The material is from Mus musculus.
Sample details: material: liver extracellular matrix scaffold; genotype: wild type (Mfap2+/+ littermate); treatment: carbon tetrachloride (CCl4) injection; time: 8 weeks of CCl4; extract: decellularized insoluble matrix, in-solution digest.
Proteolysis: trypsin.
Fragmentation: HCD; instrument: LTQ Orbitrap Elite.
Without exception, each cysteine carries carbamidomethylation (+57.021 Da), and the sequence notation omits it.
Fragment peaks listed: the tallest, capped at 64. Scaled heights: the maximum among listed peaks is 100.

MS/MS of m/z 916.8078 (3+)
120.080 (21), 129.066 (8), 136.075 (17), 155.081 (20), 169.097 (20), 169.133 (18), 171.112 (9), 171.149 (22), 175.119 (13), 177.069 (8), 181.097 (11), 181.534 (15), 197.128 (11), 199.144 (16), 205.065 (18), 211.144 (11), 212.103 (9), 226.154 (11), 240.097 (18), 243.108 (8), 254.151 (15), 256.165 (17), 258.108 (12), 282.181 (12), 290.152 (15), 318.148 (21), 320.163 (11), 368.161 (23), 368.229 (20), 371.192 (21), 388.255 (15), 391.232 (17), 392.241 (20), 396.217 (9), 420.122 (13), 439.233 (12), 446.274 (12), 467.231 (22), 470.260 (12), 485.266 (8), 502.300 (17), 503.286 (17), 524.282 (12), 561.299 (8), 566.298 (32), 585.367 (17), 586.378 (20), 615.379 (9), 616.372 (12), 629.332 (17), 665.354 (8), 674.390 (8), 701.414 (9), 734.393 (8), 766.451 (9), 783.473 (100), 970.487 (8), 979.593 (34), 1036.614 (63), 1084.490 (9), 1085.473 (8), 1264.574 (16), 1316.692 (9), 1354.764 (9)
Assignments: y4+ at 388.255; y5+ at 502.300; y6+ at 615.379; y8+ at 783.473; y8++ at 392.241; y10+ at 979.593; y11+ at 1036.614; b2+ at 199.144; b3+ at 256.165; b5+ at 566.298; y8-NH3+ at 766.451; b7-H2O+ at 734.393; b12-H2O+ at 1264.574; a2+ at 171.149; int. GA at 129.066; int. GP at 155.081; int. PA at 169.097; int. PV-CO at 169.133; int. GI at 171.112; int. M[Oxidation]G-CO at 177.069; int. PV at 197.128; int. M[Oxidation]G at 205.065; int. NGA at 243.108; int. GPV at 254.151; int. PAI at 282.181; int. IM[Oxidation]G at 318.148; int. VGY at 320.163; int. GYF at 368.161; int. VGYF at 467.231; int. PAINGA at 524.282; int. PTIM[Oxidation]GI at 629.332; immonium F at 120.080; immonium Y at 136.075
Suggested sequence: VVGYFVSGCDPTIM[Oxidation]GIGPVPAINGALK
Estimated confidence: 90%
Could also be: none
Mods: oxidation on M14 | Calculated mass: 2747.4026 Da | Precursor mass error: -0.4 ppm | Matched intensity: 64% | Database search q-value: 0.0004 | Taxon: Mus musculus | Residues whose order the peaks leave open: Y4-F5, V6-I16, P18-V19, P20-A21, G24-K27